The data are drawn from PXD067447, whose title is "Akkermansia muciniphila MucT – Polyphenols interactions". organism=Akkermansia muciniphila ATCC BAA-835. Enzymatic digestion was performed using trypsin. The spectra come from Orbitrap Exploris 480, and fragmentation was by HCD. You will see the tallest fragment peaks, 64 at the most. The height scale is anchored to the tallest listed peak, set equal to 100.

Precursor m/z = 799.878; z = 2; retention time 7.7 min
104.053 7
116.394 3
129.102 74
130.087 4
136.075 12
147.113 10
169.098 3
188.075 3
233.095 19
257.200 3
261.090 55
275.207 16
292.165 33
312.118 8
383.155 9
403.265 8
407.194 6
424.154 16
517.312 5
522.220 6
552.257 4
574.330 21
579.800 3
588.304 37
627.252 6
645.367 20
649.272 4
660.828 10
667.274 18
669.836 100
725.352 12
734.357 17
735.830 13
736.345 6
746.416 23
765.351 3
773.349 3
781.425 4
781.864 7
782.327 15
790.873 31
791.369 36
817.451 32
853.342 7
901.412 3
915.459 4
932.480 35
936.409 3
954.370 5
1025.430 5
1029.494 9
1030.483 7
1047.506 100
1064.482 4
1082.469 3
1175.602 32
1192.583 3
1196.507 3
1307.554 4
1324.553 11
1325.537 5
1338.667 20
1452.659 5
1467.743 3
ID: MEYKDDATAGNGAKK (99%)
Mods: none; Formula: C66H107N19O25S; Calculated mass: 1597.7406 Da; Matched intensity: 87%; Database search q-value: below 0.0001; Observed mass: 1597.741 Da
Fragment annotation: immonium M = 104.053; y1-H2O = 129.102; y1-NH3 = 130.087; immonium Y = 136.075; y1 = 147.113; a2 = 233.095; y2-H2O = 257.200; b2 = 261.090; y2 = 275.207; int YK = 292.165; y4 = 403.265; int YKD = 407.194; b3 = 424.154; y5 = 517.312; int YKDD = 522.220; y6 = 574.330; y12++ = 588.304; b12++ = 627.252; y7 = 645.367; b5-H2O = 649.272; y13-H2O++ = 660.828; b5 = 667.274; y13++ = 669.836; y14-H2O++ = 725.352; y14++ = 734.357; y8 = 746.416; p-H2O++ = 790.873; p-NH3++ = 791.369; y9 = 817.451; b7 = 853.342; y10-NH3 = 915.459; y10 = 932.480; b9 = 1025.430; y11-H2O = 1029.494; y11-NH3 = 1030.483; y11 = 1047.506; y12 = 1175.602; b13 = 1324.553; y13 = 1338.667